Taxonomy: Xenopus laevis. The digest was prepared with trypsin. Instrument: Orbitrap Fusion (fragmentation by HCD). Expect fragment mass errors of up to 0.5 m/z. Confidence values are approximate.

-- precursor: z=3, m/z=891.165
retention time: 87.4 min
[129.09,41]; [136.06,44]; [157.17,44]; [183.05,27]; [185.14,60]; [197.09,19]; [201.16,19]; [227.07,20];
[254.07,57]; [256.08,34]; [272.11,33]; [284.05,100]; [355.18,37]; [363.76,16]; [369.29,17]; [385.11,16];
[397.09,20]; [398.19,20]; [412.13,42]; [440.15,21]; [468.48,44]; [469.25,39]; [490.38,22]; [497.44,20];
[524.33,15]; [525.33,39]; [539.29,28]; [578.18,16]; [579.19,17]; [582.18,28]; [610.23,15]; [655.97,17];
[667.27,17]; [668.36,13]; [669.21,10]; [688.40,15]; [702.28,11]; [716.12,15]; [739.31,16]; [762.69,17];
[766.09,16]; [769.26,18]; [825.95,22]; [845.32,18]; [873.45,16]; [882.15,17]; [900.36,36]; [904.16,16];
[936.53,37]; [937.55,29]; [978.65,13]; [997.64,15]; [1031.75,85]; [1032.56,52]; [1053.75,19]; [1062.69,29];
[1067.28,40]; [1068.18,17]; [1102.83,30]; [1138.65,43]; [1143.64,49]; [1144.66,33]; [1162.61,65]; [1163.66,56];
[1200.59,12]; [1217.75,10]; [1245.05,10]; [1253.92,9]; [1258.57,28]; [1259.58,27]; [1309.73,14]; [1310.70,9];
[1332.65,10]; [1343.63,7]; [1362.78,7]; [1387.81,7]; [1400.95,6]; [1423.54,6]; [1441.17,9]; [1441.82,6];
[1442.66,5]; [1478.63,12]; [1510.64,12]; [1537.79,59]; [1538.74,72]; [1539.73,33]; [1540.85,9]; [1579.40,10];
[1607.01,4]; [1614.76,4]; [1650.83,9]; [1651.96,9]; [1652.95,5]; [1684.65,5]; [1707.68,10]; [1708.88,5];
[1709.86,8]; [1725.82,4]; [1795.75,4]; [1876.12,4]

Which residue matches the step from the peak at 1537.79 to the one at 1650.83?
The match is leucine or isoleucine (L/I): gap 113.04, residue mass 113.08.

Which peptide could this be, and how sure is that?
AIVLAAAPGEKLPMFPEPLHVFAPR
Assignment confidence: 99%

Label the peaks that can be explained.
272.11 y2 | 490.38 y4 | 363.76 y6^2 | 936.53 y8 | 1162.61 y10 | 1309.73 y11 | 1537.79 y13 | 769.26 y13^2 | 1650.83 y14 | 825.95 y14^2 | 1031.75 y18^2 | 1067.28 y19^2 | 1102.83 y20^2 | 185.14 b2 | 284.05 b3 | 539.29 b6 | 1362.78 b14 | 1607.01 b16 | 1200.59 b23^2 | 254.07 y2-18 | 157.17 a2 | 256.08 a3 | 369.29 a4 | 1163.66 y10 isotope | 1310.70 y11 isotope | 1651.96 y14 isotope